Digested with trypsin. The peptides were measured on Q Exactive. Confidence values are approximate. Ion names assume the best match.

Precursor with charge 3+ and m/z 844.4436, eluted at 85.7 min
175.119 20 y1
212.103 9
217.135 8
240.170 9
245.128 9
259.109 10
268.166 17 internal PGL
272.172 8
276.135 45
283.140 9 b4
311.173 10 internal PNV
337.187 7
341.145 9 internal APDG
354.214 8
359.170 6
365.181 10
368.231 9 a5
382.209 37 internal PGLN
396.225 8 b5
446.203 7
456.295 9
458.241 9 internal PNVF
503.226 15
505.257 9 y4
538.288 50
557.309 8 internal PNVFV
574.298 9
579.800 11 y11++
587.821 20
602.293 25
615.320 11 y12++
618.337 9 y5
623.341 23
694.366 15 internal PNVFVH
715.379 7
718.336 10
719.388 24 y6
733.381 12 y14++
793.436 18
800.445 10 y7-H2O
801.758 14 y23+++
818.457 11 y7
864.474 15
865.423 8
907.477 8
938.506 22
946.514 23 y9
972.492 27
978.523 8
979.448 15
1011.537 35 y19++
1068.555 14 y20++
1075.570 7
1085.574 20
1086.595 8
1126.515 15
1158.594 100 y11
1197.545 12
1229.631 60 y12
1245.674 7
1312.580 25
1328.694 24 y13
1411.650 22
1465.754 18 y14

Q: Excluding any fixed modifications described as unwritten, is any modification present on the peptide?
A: Affirmative: carbamidomethylation on C23.

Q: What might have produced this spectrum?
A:
  GAPGLNPNVFVHVAPDGAVTIVC(cam)AR (confidence 0.99)
Likely interfering peptide: FQVDAFNFADDELR/2 at m/z 843.89, with b2 276.14, y6 718.34, y8 979.45, y9 1126.52, y11 1312.58, y12 1411.65